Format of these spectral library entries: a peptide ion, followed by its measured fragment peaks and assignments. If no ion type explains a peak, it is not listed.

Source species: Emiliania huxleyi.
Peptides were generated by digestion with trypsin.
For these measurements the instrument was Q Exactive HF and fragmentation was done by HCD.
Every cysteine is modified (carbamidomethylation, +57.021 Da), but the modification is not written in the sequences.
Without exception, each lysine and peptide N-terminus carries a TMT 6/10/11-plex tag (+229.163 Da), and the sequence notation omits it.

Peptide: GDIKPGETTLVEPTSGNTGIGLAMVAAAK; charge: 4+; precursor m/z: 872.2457
143.1181		7 = GI-28 internal
171.1130		10 = GI internal
181.0975		3 = PT-18 internal
198.0877		4 = NT-18 internal
199.1081		4 = PT internal
216.0982		4 = NT internal
228.1345		3 = GIG internal
230.1705		80 = intact tag
242.1501		5 = GLA internal
287.1920		4 = b1
359.2490		6 = y1-17
376.2760		100 = y1
402.2189		11 = b2
429.3030		4 = y2-18
436.7838		8 = b4^2
447.3131		83 = y2
518.3505		53 = y3
578.3426		6 = b7^2
589.3875		48 = y4
670.3848		6 = b9-18^2
679.3903		8 = b9^2
688.4562		11 = y5
735.9318		12 = b10^2
785.4659		19 = b11^2
819.4958		7 = y6
849.9879		28 = b12^2
Probability correct: 99%

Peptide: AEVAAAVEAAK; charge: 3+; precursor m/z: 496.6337
102.0554		9 = E immonium
115.0869		5 = AA-28 internal
143.0817		4 = AA internal
143.1180		12 = VA-28 internal
171.1129		6 = VA internal
201.1235		10 = EV-28 internal
224.1602		7 = y2^2
229.1183		12 = EV internal
230.1703		100 = intact tag
273.2126		4 = a1
301.2074		8 = b1
359.2492		3 = y1-17
376.2758		89 = y1
402.2555		3 = a2
430.2500		22 = b2
447.3129		78 = y2
501.3231		6 = a3
518.3502		44 = y3
529.3185		31 = b3
572.3607		3 = a4
600.3555		72 = b4
629.3821		8 = y4-18
643.3973		4 = a5
647.3928		18 = y4
671.3926		78 = b5
742.4297		47 = b6
Probability correct: 99%